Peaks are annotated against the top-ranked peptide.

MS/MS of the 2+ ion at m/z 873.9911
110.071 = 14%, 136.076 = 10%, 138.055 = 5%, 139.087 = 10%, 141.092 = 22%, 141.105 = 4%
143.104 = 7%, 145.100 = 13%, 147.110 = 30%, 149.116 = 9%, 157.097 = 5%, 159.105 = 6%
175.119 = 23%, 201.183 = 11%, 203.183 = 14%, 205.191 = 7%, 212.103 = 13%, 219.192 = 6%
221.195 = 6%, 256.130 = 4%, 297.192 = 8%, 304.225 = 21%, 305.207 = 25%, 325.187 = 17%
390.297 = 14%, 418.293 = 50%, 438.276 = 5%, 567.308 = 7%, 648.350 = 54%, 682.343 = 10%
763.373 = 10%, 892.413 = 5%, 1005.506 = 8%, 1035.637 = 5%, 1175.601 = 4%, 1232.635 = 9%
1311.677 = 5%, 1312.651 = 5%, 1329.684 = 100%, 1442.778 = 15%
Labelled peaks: y1 at 175.119, y5 at 648.350, y6 at 763.373, y7 at 892.413, y8 at 1005.506, y10 at 1175.601, y11 at 1232.635, y12 at 1329.684, b1 at 418.293, y12-H2O at 1311.677, y12-NH3 at 1312.651, a1 at 390.297, int(PGG) at 212.103, int(PGGI) at 325.187
ID: (itraq8)-IPGGIIEDSC(pam)VLR, 70%

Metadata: In terms of species, the sample is from Capra hircus. The proteins had been digested by trypsin. Measurements were performed with Q Exactive HF as the instrument.